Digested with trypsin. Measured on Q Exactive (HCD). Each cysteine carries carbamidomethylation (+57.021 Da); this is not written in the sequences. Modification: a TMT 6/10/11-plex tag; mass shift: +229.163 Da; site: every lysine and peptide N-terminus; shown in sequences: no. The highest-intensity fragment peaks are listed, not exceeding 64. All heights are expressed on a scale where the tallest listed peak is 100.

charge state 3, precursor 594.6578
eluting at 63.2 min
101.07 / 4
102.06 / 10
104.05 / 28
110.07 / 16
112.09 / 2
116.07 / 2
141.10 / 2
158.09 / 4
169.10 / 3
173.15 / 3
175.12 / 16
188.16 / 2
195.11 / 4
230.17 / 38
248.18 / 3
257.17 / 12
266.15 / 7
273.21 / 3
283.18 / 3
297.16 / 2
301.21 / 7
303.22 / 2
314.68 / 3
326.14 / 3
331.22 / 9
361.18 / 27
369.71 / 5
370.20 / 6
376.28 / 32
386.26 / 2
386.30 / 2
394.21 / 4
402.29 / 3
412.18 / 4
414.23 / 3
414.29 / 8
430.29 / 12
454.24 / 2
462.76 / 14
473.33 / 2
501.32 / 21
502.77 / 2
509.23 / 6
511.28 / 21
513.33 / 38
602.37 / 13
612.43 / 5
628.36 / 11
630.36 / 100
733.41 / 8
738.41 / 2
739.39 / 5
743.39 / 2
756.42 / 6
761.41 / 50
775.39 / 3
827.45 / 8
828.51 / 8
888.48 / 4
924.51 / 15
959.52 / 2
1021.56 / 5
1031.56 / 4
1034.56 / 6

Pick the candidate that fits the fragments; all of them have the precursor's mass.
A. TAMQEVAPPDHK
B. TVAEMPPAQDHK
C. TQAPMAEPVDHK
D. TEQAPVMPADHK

B, namely TVAEMPPAQDHK. b and y ions matched: 6 for A, 17 for B, 6 for C and 7 for D.

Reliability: 0.99
Fragment assignments: 630.36 b4, 761.41 b5, 230.17 tag ion, 513.33 y2, 376.28 y1, 104.05 imm. M, 511.28 y7^2+, 501.32 b3, 110.07 imm. H, 924.51 y6, 462.76 y6^2+, 602.37 a4, 430.29 b2, 257.17 y2^2+, 628.36 y3, 102.06 imm. E, 331.22 b1, 733.41 a5, 827.45 y5, 266.15 internal PPA, 509.23 internal PPAQD, 370.20 y4-NH3^2+, 756.42 y4, 739.39 y4-NH3, 1021.56 y7, 369.71 y4-H2O^2+, 412.18 internal PAQD, 101.07 imm. Q, 394.21 internal PPAQ, 195.11 internal PP, 414.23 y5^2+, 314.68 y3^2+, 169.10 internal PA, 402.29 a2, 454.24 y6-NH3^2+, 473.33 a3, 303.22 a1, 743.39 b5-H2O, 738.41 y4-H2O, 502.77 y7-NH3^2+, 297.16 internal PAQ, 141.10 internal PA-CO